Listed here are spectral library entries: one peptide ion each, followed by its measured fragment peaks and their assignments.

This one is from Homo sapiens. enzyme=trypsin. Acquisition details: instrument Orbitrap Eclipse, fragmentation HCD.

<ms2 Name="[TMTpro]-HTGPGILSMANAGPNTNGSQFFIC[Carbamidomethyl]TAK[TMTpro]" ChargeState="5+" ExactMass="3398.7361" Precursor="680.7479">
<mz>120.080 145.096 155.081 181.610 186.087 212.102 216.097 230.169 233.163 262.085 305.213 313.149 337.710 377.710 383.191 388.286 392.219 420.255 434.252 442.271 451.318 476.796 490.794 522.355 525.305 534.310 543.319 585.832 590.825 599.830 600.334 605.391 623.402 635.348 651.433 670.360 674.412 683.668 689.341 689.671 692.369 692.871 719.379 726.021 727.888 728.389 732.026 738.465 747.888 748.386 754.412 756.398 756.900 765.421 766.415 783.432 829.345 830.335 867.500 885.429 896.515 980.583 1034.004 1098.033</mz>
<h>85 5 6 21 6 15 5 8 4 4 8 6 6 37 11 6 8 47 52 15 100 9 45 70 58 41 7 4 26 13 27 7 42 31 4 4 22 4 4 7 19 30 5 6 22 32 4 7 6 7 5 14 21 5 4 42 4 6 16 5 9 13 4 6</h>
<ann>"immonium F" "" "int(GP)" "" "int(AN)" "int(PN)" "int(NT)" "" "" "int(C[Carbamidomethyl]T)" "intact tag" "int(PNT)" "" "b5²⁺" "" "" "y4²⁺" "" "b6²⁺" "b1" "y1" "" "b7²⁺" "y2" "b2-H2O" "b8²⁺" "b2" "" "b9-H2O²⁺" "b9²⁺" "b3" "y3-H2O" "y3" "b10²⁺" "" "" "" "" "" "" "b11²⁺" "b11²⁺ 13C" "b12-NH3²⁺" "" "b12²⁺" "b12²⁺ 13C" "" "" "b13-NH3²⁺" "b13-NH3²⁺ 13C" "b5" "b13²⁺" "b13²⁺ 13C" "y4-H2O" "" "y4" "" "" "b6" "" "y5" "b7" "" ""</ann>
</ms2>
ID confidence: 90%

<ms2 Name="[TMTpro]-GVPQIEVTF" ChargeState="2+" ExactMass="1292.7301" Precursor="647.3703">
<mz>112.149 112.186 112.189 112.206 112.250 118.293 118.304 118.309 118.330 118.333 118.336 118.352 118.371 120.080 124.952 124.956 124.979 124.996 124.999 125.041 140.084 140.106 140.136 140.186 148.699 148.750 148.781 158.141 158.208 158.223 158.276 166.085 173.128 179.979 180.093 181.608 181.615 192.678 201.122 206.536 222.243 226.117 239.662 243.133 259.223 267.133 279.681 281.899 288.194 312.154 329.713 339.202 343.710 362.234 400.252 433.308 461.302 468.243 510.363 642.100 658.418 686.413 799.497 928.538</mz>
<h>4 4 4 4 4 4 4 4 4 6 5 5 4 5 5 4 4 4 5 5 5 4 5 6 5 4 4 5 4 4 4 9 4 4 4 39 18 4 8 4 4 19 4 9 5 18 11 4 15 6 4 4 14 10 7 12 100 6 4 4 7 85 14 20</h>
<ann>"" "" "" "" "" "" "" "" "" "" "" "" "" "immonium F" "" "" "" "" "" "" "" "" "" "" "" "" "" "" "" "" "" "y1" "int(VT-CO)" "" "" "" "" "" "int(VT)" "" "" "int(PQ)" "" "int(IE)" "" "y2" "" "" "" "" "" "int(PQI)" "" "b1" "" "a2" "b2" "int(PQIE)" "" "" "a4" "b4" "b5" "b6"</ann>
</ms2>
ID confidence: 99%

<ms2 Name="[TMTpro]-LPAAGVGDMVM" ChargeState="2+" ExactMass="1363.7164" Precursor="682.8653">
<mz>110.071 118.707 120.080 136.075 150.058 157.097 169.097 175.119 181.607 181.614 200.139 203.121 214.118 219.079 228.134 230.170 231.116 233.180 240.134 247.074 249.126 258.179 272.124 293.697 297.155 304.096 304.230 305.214 323.224 329.145 329.216 357.726 382.172 390.303 396.224 400.182 404.282 407.261 407.762 417.298 418.298 433.272 451.319 484.781 515.351 558.393 568.271 586.388 586.424 629.430 630.377 657.425 698.882 713.442 714.446 786.522 813.514 814.516 871.539 944.027 947.039 985.563 986.565 1117.605</mz>
<h>3 2 5 3 6 9 2 3 10 9 3 7 4 2 2 8 4 3 3 2 6 4 12 3 4 5 3 18 2 14 23 20 2 16 3 6 6 3 3 3 100 3 6 8 2 5 8 46 2 3 4 27 3 2 98 3 3 4 2 2 3 17 34 4</h>
<ann>"" "" "" "" "y1" "int(GV)" "int(PA)" "" "" "" "" "" "int(GVG)" "int(DM-CO)" "int(AGV)" "" "y2-H2O" "" "int(PAA)" "int(DM)" "y2" "" "int(VGD)" "" "int(PAAG)" "int(GDM)" "" "intact tag" "" "int(GVGD)" "" "" "" "a1" "int(PAAGV)" "" "" "" "" "" "b1" "" "" "" "b2" "a3" "" "b3" "" "a4" "" "b4" "" "" "b5" "" "b6" "" "" "" "" "b8" "" ""</ann>
</ms2>
ID confidence: 99%